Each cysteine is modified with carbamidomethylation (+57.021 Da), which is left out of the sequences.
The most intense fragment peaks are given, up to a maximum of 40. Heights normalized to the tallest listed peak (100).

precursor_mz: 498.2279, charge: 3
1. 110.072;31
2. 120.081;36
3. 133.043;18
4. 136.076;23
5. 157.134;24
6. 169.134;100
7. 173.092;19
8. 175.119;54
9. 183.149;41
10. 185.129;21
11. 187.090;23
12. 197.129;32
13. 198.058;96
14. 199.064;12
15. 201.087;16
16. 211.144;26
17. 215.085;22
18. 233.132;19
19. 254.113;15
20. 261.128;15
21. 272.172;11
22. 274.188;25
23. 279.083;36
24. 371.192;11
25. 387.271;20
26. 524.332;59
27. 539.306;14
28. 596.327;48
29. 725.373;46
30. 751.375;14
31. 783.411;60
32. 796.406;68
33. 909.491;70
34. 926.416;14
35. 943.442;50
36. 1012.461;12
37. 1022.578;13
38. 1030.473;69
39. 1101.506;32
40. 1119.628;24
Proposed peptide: M[+15.9949]MLASCGSDHLVR 55% or MM[+15.9949]LASCGSDHLVR 40%
Peak labels, assuming the first:
1. 110.072;31 (imm. H)
2. 120.081;36 (unknown)
3. 133.043;18 (imm. C(cam))
4. 136.076;23 (unknown)
5. 157.134;24 (unknown)
6. 169.134;100 (unknown)
7. 173.092;19 (unknown)
8. 175.119;54 (y1)
9. 183.149;41 (unknown)
10. 185.129;21 (unknown)
11. 187.090;23 (unknown)
12. 197.129;32 (unknown)
13. 198.058;96 (unknown)
14. 199.064;12 (unknown)
15. 201.087;16 (unknown)
16. 211.144;26 (unknown)
17. 215.085;22 (b2-CH4SO)
18. 233.132;19 (unknown)
19. 254.113;15 (unknown)
20. 261.128;15 (unknown)
21. 272.172;11 (unknown)
22. 274.188;25 (y2)
23. 279.083;36 (b2)
24. 371.192;11 (unknown)
25. 387.271;20 (y3)
26. 524.332;59 (y4)
27. 539.306;14 (unknown)
28. 596.327;48 (unknown)
29. 725.373;46 (unknown)
30. 751.375;14 (unknown)
31. 783.411;60 (y7)
32. 796.406;68 (unknown)
33. 909.491;70 (unknown)
34. 926.416;14 (y8-NH3)
35. 943.442;50 (y8)
36. 1012.461;12 (y9-H2O)
37. 1022.578;13 (unknown)
38. 1030.473;69 (y9)
39. 1101.506;32 (y10)
40. 1119.628;24 (unknown)

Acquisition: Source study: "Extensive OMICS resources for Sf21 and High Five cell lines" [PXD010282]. Organisms in this study: Spodoptera frugiperda and Trichoplusia ni. Digestion: trypsin. Fragments with a clear isotope pattern were recalculated as singly charged ions.